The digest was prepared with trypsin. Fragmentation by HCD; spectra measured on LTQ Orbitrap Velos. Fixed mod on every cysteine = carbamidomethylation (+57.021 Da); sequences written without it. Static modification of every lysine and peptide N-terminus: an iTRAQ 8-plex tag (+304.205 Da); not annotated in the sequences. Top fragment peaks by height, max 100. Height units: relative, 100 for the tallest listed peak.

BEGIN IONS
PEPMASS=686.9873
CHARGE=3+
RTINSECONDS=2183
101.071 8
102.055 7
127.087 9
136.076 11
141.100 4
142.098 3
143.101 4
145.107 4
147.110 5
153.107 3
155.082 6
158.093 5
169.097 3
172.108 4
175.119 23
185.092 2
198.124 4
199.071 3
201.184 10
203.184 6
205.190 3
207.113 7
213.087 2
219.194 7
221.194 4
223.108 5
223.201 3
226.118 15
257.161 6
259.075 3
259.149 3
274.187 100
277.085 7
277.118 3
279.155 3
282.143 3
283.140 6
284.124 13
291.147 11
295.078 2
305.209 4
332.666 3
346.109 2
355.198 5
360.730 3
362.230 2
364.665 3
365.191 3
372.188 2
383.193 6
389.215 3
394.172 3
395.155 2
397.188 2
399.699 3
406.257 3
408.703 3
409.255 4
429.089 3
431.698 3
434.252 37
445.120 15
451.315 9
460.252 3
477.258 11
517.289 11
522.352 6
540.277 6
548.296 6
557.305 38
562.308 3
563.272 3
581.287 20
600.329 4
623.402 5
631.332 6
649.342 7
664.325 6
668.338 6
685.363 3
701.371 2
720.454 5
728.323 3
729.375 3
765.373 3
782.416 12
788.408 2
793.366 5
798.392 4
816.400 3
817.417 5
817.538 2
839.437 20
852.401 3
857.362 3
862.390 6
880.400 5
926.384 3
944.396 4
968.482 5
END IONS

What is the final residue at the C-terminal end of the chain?
Arginine (R)

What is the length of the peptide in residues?
15 residues in total.

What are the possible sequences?
1. EM(ox)M(ox)ESFEGPQPADVR | 99%

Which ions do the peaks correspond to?
101.071 Q immonium, 102.055 E immonium, 127.087 int(GP-CO), 141.100 int(PA-CO), 155.082 int(GP), 158.093 y1-NH3, 169.097 int(PA), 175.119 y1, 198.124 int(PQ-CO), 226.118 int(PQ), 257.161 y2-NH3, 259.075 int(M(ox)E-H2O), 274.187 y2, 277.085 int(M(ox)E), 277.118 int(FE), 279.155 y5^2, 283.140 int(GPQ), 284.124 int(EGP), 295.078 int(M(ox)M(ox)), 305.209 cleaved tag, 372.188 y3-NH3, 383.193 int(PADV), 389.215 y3, 406.257 a1, 434.252 b1, 460.252 y4, 517.289 b2-CH4SO, 540.277 y5-NH3, 557.305 y5, 581.287 b2, 664.325 b3-CH4SO, 668.338 y6-NH3, 685.363 y6, 728.323 b3, 782.416 y7, 793.366 b4-CH4SO, 839.437 y8, 857.362 b4, 880.400 b5-CH4SO, 926.384 b5-H2O, 944.396 b5, 968.482 y9